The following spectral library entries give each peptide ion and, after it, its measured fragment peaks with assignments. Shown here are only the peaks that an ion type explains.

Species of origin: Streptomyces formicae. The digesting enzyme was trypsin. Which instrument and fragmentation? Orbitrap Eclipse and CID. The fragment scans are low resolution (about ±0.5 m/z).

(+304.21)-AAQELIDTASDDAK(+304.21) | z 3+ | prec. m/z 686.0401
376.22 ... 9 b1
447.20 ... 12 b2
451.26 ... 100 y1
452.27 ... 21 y1 M+1
522.31 ... 29 y2
564.77 ... 7 b8-H2O^2
573.79 ... 14 b8^2
600.32 ... 48 b9-H2O^2
609.28 ... 15 b9^2
637.36 ... 22 y3
638.36 ... 11 y3 M+1
652.94 ... 28 b10^2
677.36 ... 21 y10^2
752.48 ... 20 y4
753.31 ... 6 y4 M+1
767.77 ... 8 b12^2
803.89 ... 72 b13^2
817.49 ... 9 b5
818.39 ... 6 b5 M+1
821.44 ... 7 y5-H2O
839.45 ... 35 y5
840.39 ... 15 y5 M+1
930.52 ... 27 b6
931.56 ... 18 b6 M+1
1045.52 ... 6 b7
Certainty: 0.99

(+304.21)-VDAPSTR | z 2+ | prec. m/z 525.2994
175.12 ... 4 y1
404.27 ... 7 b1
443.20 ... 3 y4-NH3
460.23 ... 3 y4
513.35 ... 6 y5-H2O
516.31 ... 8 p-H2O^2
519.28 ... 100 b2
520.15 ... 3 b2 M+1
531.27 ... 86 y5
590.35 ... 7 b3
646.34 ... 5 y6
875.49 ... 8 b6
Certainty: 0.99

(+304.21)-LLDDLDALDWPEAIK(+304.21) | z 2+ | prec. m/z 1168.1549
418.27 ... 6 b1
451.24 ... 22 y1
452.29 ... 2 y1 M+1
531.39 ... 5 b2
564.42 ... 7 y2
635.42 ... 11 y3
646.39 ... 14 b3
761.42 ... 23 b4
762.33 ... 3 b4 M+1
764.49 ... 2 y4
843.52 ... 2 y5-H2O
861.50 ... 66 y5
862.50 ... 14 y5 M+1
874.47 ... 9 b5
989.54 ... 47 b6
990.52 ... 9 b6 M+1
1029.56 ... 3 y6-H2O
1047.62 ... 88 y6
1048.58 ... 24 y6 M+1
1060.55 ... 26 b7
1061.54 ... 6 b7 M+1
1144.55 ... 2 y7-H2O
1173.63 ... 7 b8
1174.70 ... 3 b8 M+1
1270.61 ... 4 b9-H2O
1275.73 ... 11 y8
1276.71 ... 3 y8 M+1
1288.66 ... 100 b9
1289.65 ... 30 b9 M+1
1346.73 ... 28 y9
1347.68 ... 11 y9 M+1
1446.73 ... 9 a10
1456.80 ... 2 b10-H2O
1461.72 ... 7 y10
1462.61 ... 4 y10 M+1
1474.78 ... 43 b10
1475.75 ... 23 b10 M+1
1574.84 ... 16 y11
1575.81 ... 9 y11 M+1
1689.85 ... 12 y12
1690.88 ... 7 y12 M+1
1700.85 ... 7 b12
1701.82 ... 4 b12 M+1
1771.82 ... 7 b13
1772.84 ... 3 b13 M+1
1804.94 ... 4 y13
1805.83 ... 3 y13 M+1
1884.89 ... 18 b14
1885.86 ... 10 b14 M+1
1917.88 ... 4 y14
1918.88 ... 2 y14 M+1
Certainty: 0.99

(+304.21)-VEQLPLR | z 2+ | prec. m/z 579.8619
175.10 ... 12 y1
368.16 ... 42 y3-NH3
376.25 ... 13 a1
385.30 ... 15 y3
404.23 ... 37 b1
498.36 ... 13 y4
533.28 ... 46 b2
570.80 ... 25 p-H2O^2
626.34 ... 55 y5
661.39 ... 41 b3
746.44 ... 7 a4
755.37 ... 59 y6
756.26 ... 12 y6 M+1
774.43 ... 100 b4
775.35 ... 10 b4 M+1
956.60 ... 7 a6
984.57 ... 56 b6
985.64 ... 10 b6 M+1
Certainty: 0.99